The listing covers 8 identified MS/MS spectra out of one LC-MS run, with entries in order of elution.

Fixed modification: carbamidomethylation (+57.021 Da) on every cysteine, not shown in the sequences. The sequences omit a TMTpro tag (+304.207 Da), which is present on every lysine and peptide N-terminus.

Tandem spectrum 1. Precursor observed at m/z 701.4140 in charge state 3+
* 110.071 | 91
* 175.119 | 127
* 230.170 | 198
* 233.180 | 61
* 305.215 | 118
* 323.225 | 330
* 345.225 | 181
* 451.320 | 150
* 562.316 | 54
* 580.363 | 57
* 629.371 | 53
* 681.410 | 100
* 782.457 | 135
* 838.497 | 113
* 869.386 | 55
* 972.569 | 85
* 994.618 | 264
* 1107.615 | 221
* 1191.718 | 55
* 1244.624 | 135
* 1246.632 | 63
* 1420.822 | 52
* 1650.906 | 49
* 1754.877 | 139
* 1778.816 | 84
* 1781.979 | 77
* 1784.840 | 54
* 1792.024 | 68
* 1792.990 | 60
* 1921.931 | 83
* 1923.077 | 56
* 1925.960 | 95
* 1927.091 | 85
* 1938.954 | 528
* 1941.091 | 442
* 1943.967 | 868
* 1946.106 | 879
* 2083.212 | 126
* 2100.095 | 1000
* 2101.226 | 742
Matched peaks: 451.320 is y1, 580.363 is y2, 681.410 is y3, 782.457 is y4, 994.618 is b4, 305.215 is cleaved tag
First choice: GKAEPTQTTEK, 90%

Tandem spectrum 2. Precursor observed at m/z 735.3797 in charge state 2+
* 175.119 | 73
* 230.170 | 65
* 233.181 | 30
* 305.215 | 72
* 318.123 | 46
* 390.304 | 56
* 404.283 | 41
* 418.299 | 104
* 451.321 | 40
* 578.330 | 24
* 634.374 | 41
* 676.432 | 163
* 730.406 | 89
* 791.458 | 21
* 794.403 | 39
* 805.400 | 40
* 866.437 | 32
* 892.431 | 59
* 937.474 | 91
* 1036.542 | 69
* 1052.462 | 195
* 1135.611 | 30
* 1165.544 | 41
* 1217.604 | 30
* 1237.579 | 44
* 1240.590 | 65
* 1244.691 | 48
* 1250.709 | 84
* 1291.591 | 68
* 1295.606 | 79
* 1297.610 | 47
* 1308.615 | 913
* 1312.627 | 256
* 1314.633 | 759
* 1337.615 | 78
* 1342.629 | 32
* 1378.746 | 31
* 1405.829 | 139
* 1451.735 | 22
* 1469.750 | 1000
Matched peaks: 175.119 is y1, 805.400 is y8, 892.431 is y9, 1052.462 is y10, 418.299 is b1, 578.330 is b2, 866.437 is b6, 937.474 is b7, 1036.542 is b8, 1135.611 is b9, 318.123 is y2-NH3, 390.304 is a1, 1469.750 is parent, 305.215 is cleaved tag
First choice: ICSGGSAVVCR, 99%

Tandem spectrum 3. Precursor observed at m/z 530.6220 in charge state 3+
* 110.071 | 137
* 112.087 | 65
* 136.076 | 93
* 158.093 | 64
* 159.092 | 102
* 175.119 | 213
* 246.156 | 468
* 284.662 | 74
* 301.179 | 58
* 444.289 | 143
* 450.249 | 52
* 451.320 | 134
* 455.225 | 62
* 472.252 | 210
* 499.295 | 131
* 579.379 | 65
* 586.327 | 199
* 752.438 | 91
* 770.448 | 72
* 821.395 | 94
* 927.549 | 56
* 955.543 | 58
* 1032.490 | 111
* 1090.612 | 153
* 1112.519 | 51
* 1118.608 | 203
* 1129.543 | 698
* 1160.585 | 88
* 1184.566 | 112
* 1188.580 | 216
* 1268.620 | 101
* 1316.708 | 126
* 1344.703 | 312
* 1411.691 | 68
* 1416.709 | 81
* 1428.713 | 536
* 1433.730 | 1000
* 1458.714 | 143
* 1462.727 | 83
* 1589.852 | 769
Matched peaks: 175.119 is y1, 246.156 is y2, 472.252 is y4, 821.395 is y6, 1032.490 is y8, 1129.543 is y9, 955.543 is b5, 1118.608 is b6, 1344.703 is b8, 158.093 is y1-NH3, 455.225 is y4-NH3, 1112.519 is y9-NH3, 752.438 is b4-NH3, 927.549 is a5, 1090.612 is a6, 1316.708 is a8, 1589.852 is parent, 112.087 is immonium R-NH3, 136.076 is immonium Y, 159.092 is immonium W
First choice: RPPNWYPEAR, 99%

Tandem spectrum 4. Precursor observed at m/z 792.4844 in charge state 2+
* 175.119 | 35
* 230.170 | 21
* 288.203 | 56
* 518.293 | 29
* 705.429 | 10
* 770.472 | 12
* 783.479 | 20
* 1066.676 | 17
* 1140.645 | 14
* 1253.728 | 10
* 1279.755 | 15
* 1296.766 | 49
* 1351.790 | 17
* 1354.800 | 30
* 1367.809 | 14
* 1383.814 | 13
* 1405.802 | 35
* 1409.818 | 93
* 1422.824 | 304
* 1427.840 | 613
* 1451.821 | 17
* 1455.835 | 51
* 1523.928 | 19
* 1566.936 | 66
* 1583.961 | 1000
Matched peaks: 175.119 is y1, 288.203 is y2, 518.293 is y4, 1066.676 is b4, 1296.766 is b6, 705.429 is b7++, 783.479 is parent-H2O++, 1583.961 is parent
First choice: SKIETELR, 90%

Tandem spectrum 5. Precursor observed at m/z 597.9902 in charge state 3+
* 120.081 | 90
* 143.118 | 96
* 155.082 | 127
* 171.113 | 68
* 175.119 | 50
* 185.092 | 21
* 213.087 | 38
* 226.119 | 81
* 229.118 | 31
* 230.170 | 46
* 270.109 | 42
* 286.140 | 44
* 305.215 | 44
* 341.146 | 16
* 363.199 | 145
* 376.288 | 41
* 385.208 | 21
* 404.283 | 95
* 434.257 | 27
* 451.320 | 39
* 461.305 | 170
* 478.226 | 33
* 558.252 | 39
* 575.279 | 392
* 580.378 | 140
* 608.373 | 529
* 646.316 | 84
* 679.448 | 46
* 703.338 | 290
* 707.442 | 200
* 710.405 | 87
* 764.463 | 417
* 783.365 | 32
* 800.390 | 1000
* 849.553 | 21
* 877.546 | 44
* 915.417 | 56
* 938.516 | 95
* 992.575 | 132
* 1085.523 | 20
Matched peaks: 175.119 is y1, 363.199 is y3, 478.226 is y4, 575.279 is y5, 646.316 is y6, 703.338 is y7, 800.390 is y8, 915.417 is y9, 1085.523 is y11, 404.283 is b1, 461.305 is b2, 608.373 is b3, 707.442 is b4, 764.463 is b5, 877.546 is b6, 992.575 is b7, 558.252 is y5-NH3, 783.365 is y8-NH3, 376.288 is a1, 580.378 is a3, 679.448 is a4, 849.553 is a6, 143.118 is int. GL-CO, 155.082 is int. PG, 171.113 is int. GL, 185.092 is int. DP-CO, 213.087 is int. DP, 226.119 is int. PGA, 229.118 is int. LD, 270.109 is int. DPG, 286.140 is int. GLD, 341.146 is int. DPGA, 385.208 is int. VGLD, 120.081 is immonium F, 305.215 is cleaved tag
First choice: VGFVGLDPGAPDSTR, 99%

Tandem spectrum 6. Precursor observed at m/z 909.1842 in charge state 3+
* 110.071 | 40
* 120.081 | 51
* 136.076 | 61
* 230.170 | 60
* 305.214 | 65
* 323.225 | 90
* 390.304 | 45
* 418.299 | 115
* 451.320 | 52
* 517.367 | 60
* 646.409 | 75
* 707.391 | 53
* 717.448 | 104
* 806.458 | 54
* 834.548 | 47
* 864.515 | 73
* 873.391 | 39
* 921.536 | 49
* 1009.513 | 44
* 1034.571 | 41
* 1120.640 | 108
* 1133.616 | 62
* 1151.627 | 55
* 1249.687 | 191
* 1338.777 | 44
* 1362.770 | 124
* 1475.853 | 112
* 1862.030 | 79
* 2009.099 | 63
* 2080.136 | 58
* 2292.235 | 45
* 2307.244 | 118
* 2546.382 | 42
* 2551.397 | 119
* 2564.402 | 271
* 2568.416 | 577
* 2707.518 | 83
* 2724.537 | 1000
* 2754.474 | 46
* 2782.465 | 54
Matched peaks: 451.320 is y1, 834.548 is y4, 1120.640 is y7, 1249.687 is y8, 1362.770 is y9, 1475.853 is y10, 1862.030 is y14, 2009.099 is y15, 2080.136 is y16, 418.299 is b1, 517.367 is b2, 646.409 is b3, 717.448 is b4, 864.515 is b5, 921.536 is b6, 1151.627 is b8, 1133.616 is b8-H2O, 390.304 is a1, 120.081 is immonium F, 305.214 is cleaved tag
First choice: IVEAFGTEVLLENGDINRK, 99%

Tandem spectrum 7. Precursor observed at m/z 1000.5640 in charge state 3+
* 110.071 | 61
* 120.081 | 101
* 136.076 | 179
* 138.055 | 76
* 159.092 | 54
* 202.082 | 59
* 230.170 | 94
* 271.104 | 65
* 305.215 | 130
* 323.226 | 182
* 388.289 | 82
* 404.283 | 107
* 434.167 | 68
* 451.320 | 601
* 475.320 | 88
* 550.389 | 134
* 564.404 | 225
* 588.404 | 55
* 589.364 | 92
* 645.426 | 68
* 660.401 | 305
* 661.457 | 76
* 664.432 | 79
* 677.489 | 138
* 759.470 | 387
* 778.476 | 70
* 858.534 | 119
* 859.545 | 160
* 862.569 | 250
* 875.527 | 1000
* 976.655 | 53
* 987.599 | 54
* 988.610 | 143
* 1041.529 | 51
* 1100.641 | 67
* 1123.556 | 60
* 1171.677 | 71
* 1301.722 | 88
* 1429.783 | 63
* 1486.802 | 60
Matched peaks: 451.320 is y1, 564.404 is y2, 677.489 is y3, 862.569 is y5, 404.283 is b1, 475.320 is b2, 589.364 is b3, 660.401 is b4, 759.470 is b5, 858.534 is b6, 1100.641 is b8, 1171.677 is b9, 305.215 is cleaved tag
First choice: VANAVVQNAEQGPNAEQLGQLLK, 99%

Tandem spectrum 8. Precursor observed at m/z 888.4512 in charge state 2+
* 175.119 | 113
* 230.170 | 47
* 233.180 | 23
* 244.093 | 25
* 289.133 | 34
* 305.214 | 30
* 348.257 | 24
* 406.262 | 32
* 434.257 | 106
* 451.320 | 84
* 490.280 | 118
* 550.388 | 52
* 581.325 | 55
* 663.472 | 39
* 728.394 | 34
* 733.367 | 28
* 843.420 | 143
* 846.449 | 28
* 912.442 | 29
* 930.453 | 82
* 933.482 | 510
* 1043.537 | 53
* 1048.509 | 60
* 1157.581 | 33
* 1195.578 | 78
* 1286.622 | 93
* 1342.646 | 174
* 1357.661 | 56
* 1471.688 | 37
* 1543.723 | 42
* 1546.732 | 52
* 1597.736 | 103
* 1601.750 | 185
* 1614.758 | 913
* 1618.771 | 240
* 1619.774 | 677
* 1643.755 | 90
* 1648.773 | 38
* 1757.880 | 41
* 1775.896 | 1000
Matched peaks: 175.119 is y1, 490.280 is y4, 733.367 is y6, 846.449 is y7, 933.482 is y8, 1048.509 is y9, 1195.578 is y10, 1342.646 is y11, 434.257 is b1, 581.325 is b2, 728.394 is b3, 843.420 is b4, 930.453 is b5, 1043.537 is b6, 1157.581 is b7, 1286.622 is b8, 1357.661 is b9, 289.133 is y2-NH3, 912.442 is b5-H2O, 406.262 is a1, 1775.896 is parent, 305.214 is cleaved tag
First choice: EFFDSLNEAIMR, 99%

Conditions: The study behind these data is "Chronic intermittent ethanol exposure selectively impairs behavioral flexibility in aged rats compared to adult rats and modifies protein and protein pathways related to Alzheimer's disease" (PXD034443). Sample organism: Rattus norvegicus. Recorded for this sample: material: hippocampus; time: young adult (8 weeks old at start); tmt mix: ethanol gavage and water gavage rats; fraction: 4. The enzyme used for digestion was trypsin. Measurements were performed with Q Exactive HF as the instrument.